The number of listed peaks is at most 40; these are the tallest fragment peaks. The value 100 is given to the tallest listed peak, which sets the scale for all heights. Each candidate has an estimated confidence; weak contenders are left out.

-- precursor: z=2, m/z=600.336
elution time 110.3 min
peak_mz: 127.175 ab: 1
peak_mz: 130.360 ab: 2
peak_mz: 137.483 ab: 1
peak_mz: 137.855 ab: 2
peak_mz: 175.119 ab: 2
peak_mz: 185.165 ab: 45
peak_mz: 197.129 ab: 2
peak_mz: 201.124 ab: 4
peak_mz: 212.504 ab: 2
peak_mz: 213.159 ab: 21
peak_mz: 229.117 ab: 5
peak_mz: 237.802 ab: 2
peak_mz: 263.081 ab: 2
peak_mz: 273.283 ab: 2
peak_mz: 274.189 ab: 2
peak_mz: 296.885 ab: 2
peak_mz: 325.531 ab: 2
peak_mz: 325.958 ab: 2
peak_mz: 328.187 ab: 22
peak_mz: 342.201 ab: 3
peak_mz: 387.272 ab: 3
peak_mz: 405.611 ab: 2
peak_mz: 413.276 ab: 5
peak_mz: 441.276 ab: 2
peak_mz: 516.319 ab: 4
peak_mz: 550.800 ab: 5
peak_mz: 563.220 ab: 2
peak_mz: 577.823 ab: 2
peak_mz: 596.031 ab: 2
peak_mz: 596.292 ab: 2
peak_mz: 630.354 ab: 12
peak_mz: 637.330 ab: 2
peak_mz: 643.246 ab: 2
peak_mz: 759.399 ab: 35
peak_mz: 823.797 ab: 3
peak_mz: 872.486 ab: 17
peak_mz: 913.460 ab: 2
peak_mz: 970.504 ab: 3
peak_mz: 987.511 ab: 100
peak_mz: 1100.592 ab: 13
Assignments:
y1	175.12
y2	274.19
y3	387.27
y4	516.32
y5	630.35
y6	759.40
y7	872.49
y8	987.51
y9	1100.59
y9++	550.80
b2	213.16
b3	328.19
b4	441.28
a2	185.17
a4	413.28
int. LD-CO	201.12
int. LD	229.12
int. LDI	342.20
Sequence: VLDIENEIVR
Chance of being right: 99%
Mods: none; Chemical formula: C52H90N14O18; Calculated monoisotopic mass: 1198.6558 Da; Bonds covered: 9 of 9; Protein's organism: Saccharomyces cerevisiae; Measured neutral mass: 1198.657 Da

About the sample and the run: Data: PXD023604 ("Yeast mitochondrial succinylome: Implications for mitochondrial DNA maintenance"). The sample derives from Saccharomyces cerevisiae. Experimental condition: material: mitochondria (mitoplasts); genotype: wild type; extract: anti-succinyllysine enrichment. Protein digestion was performed with trypsin. Mass spectrometer LTQ Orbitrap Elite, fragmentation HCD.